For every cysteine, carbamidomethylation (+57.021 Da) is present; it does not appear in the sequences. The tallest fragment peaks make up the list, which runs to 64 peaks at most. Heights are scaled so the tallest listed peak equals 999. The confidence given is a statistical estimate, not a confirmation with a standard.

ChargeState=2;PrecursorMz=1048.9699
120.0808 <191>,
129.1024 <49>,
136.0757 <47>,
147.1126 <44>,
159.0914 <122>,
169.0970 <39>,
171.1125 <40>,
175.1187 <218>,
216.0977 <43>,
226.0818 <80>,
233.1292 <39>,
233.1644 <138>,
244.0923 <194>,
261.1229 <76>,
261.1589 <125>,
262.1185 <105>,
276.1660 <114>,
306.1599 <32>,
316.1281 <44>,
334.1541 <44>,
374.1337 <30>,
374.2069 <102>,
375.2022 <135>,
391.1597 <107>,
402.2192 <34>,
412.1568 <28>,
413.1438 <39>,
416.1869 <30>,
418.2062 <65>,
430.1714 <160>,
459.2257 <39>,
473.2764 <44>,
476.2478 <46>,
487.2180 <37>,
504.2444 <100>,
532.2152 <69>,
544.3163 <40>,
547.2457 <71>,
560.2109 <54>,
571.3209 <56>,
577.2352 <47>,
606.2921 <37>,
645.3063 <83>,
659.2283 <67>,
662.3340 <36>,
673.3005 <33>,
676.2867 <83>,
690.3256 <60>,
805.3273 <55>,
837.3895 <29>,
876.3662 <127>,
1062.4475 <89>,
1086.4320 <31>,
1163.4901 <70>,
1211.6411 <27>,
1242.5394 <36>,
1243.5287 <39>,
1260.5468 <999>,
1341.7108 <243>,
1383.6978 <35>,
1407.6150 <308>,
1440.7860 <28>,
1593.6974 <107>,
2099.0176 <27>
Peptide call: LFNEWFPTWAEEEQDR (0.99)
Modifications: none | Chemical formula: C97H129N23O30 | Calculated mass: 2095.9276 Da | Precursor mass error: -1.1 ppm | Share of listed intensity explained: 73% | Measured neutral mass: 2095.925 Da | Order not fixed by the main ion series: L1-F2, Q14-D15
Matched peaks:
* 175.1187 = y1
* 418.2062 = y3
* 547.2457 = y4
* 676.2867 = y5
* 805.3273 = y6
* 876.3662 = y7
* 1062.4475 = y8
* 1163.4901 = y9
* 1260.5468 = y10
* 1407.6150 = y11
* 1593.6974 = y12
* 261.1589 = b2
* 375.2022 = b3
* 504.2444 = b4
* 690.3256 = b5
* 837.3895 = b6
* 1242.5394 = y10-H2O
* 1243.5287 = y10-NH3
* 487.2180 = b4-NH3
* 673.3005 = b5-NH3
* 233.1644 = a2
* 476.2478 = a4
* 662.3340 = a5
* 216.0977 = NE-CO internal
* 226.0818 = NE-H2O internal
* 244.0923 = NE internal
* 262.1185 = FN internal
* 306.1599 = WF-CO internal
* 316.1281 = EW internal
* 334.1541 = WF internal
* 391.1597 = FNE internal
* 412.1568 = NEW-H2O internal
* 430.1714 = NEW internal
* 577.2352 = FNEW internal
* 120.0808 = imm(F)
* 159.0914 = imm(W)

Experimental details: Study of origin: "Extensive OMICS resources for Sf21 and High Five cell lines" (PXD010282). The study covers Spodoptera frugiperda and Trichoplusia ni. Recorded for this sample: strain: Sf21; material: cells; extract: tryptic peptides, high pH reversed-phase prefractionated; method: MaxQuant Andromeda peak list, HCD FTMS. Protease: trypsin. Charge deconvolution was applied to those fragments whose charge was readable.